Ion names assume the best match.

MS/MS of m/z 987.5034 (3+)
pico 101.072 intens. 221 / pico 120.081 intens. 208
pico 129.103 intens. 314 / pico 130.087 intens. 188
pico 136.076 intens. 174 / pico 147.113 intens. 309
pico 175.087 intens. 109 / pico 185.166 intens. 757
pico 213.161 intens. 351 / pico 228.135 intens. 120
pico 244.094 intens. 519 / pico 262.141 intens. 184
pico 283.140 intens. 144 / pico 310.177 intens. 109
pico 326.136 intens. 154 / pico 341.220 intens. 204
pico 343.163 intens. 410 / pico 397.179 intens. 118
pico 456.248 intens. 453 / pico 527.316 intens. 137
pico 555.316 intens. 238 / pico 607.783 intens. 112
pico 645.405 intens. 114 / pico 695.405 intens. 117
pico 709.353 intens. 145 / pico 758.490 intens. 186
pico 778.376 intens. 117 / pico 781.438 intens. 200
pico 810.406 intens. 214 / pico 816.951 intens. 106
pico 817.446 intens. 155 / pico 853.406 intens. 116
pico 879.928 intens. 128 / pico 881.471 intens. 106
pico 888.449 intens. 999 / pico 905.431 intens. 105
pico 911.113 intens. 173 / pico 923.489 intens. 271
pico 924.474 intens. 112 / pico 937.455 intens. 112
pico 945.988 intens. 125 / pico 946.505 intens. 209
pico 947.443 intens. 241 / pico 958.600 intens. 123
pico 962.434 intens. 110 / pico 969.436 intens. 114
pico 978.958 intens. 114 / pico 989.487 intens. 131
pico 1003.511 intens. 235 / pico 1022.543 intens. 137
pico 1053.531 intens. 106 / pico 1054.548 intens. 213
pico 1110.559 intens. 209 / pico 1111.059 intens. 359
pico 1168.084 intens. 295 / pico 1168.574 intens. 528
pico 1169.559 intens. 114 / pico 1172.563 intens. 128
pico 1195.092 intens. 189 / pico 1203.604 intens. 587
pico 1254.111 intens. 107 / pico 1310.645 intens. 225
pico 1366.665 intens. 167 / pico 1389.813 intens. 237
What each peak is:
y1	147.113
y6	645.405
y7	758.490
y9	958.600
y14	1389.813
y14²⁺	695.405
y16²⁺	781.438
y17²⁺	816.951
y18²⁺	881.471
y19²⁺	945.988
y20²⁺	1003.511
y22²⁺	1111.059
y23²⁺	1168.084
y24²⁺	1203.604
y26²⁺	1310.645
b2	213.161
b3	341.220
b4	456.248
b5	555.316
y1-H2O	129.103
y1-NH3	130.087
y24-NH3²⁺	1195.092
a2	185.166
int VQ	228.135
int QD	244.094
int VQD	343.163
immonium Q	101.072
y17²⁺+i	817.446
Rank 1: LVQDVANNTN[+0.9840]EEAGDGTTTATVLARSIAK
Conf.: 55%
Not ruled out: LVQDVANN[+0.9840]TNEEAGDGTTTATVLARSIAK, probability 20%; LVQDVAN[+0.9840]NTNEEAGDGTTTATVLARSIAK, probability 20%
Localization is not certain.
Protein match: 60 kDa heat shock protein, mitochondrial (HSPD1, P10809)
Species: Homo sapiens
Measured neutral mass: 2959.488 Da

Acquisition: Taxon: Homo sapiens. Sample details: method: Q Exactive, LC-MS/MS. The enzyme used for digestion was trypsin. Fragmentation used: HCD.